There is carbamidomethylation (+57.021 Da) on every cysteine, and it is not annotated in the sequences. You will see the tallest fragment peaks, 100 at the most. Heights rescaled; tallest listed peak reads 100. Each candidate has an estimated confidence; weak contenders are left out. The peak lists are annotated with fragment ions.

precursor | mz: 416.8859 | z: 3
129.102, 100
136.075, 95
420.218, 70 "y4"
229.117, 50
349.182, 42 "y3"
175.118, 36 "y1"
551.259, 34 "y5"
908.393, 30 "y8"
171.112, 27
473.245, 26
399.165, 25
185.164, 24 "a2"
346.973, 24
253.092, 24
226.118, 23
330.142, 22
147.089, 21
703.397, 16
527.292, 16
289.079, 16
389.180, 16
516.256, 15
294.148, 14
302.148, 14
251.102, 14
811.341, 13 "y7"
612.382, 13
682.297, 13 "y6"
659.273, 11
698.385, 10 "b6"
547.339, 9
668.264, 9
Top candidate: LVKPEMMASSR (99%)
Mods: none; Formula: C52H93N15O16S2; Monoisotopic mass: 1247.6366 Da; Mass error: -0.6 ppm; Cleavages seen: 7 of 10; Observed mass: 1247.636 Da; Residues whose order the peaks leave open: L1-K3

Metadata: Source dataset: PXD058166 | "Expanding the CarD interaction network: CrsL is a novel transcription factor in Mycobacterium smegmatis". The material is from Mycolicibacterium smegmatis. The sample: material: cells; genotype: CarD-FLAG; treatment: anhydrotetracycline induction; dose: 1 ng/mL anhydrotetracycline; time: stationary phase (24 h); medium: Middlebrook 7H9 with 0.2% glycerol and 0.05% Tween 80; extract: anti-FLAG immunoprecipitation eluate. The protease used was trypsin. Instrument: Orbitrap Fusion Lumos; fragmentation: HCD.